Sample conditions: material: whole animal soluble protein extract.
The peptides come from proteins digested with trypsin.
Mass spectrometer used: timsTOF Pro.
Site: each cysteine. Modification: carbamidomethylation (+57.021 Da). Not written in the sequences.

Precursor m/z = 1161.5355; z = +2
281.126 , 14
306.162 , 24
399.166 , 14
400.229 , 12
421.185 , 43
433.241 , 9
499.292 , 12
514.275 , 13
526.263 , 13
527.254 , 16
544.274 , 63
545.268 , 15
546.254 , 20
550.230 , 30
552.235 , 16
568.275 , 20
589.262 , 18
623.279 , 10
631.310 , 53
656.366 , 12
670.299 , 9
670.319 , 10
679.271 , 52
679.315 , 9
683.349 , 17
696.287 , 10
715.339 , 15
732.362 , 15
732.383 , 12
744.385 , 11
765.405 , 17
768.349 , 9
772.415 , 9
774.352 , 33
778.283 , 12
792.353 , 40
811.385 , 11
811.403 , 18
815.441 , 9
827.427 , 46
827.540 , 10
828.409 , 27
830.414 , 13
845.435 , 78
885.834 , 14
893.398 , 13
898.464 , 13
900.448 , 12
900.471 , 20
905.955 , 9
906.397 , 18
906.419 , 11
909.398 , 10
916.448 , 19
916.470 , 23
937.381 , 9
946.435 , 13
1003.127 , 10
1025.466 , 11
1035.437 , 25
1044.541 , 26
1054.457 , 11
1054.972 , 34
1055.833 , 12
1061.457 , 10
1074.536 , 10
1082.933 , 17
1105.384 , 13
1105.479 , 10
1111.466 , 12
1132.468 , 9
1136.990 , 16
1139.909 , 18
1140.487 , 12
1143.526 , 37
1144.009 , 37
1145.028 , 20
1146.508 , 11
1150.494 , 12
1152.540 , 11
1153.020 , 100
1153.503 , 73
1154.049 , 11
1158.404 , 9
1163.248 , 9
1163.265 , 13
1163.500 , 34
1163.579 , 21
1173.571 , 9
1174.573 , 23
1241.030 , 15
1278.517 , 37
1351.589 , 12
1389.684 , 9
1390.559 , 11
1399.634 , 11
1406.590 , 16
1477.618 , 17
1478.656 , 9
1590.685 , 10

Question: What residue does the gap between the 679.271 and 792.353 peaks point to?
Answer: The distance between the peaks is 113.082, which fits the residue mass of leucine or isoleucine (L/I), 113.084.

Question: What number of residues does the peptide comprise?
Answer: 20 residues in total.

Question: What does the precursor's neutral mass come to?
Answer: By the relation M = (m/z − 1.00728) × 2, M is 2321.056 Da.

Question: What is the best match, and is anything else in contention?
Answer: LTSNQSTLAQENENLEEDMR
ID confidence: 99%
Could also be: none

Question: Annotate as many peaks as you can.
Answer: y2 306.162, y3 421.185, b5-H2O 526.263, b5-NH3 527.254, b5 544.274, y4 550.230, b6 631.310, y5 679.271, b7-NH3 715.339, b7 732.362, y6-H2O 774.352, y6 792.353, b8-H2O 827.427, b8-NH3 828.409, b8 845.435, b9-H2O 898.464, y7 906.397, b9 916.470, y8 1035.437, b10 1044.541, y18++ 1054.457, y9-NH3 1132.468, precursor-H2O++ 1152.540, precursor-NH3++ 1153.020, b11 1173.571, y10 1278.517, b13-NH3 1399.634, y11 1406.590, y12 1477.618, y13 1590.685

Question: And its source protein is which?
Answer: FYVE-type domain-containing protein (EDS130_LOCUS11138, A0A814BGL3, Adineta ricciae), residues 134 to 153; the same sequence is also encoded elsewhere (other genes: 2).

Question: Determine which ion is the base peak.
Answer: At m/z 1153.020 the ion is precursor-NH3++, which denotes the whole peptide after loss of ammonia.

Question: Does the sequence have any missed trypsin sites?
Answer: None.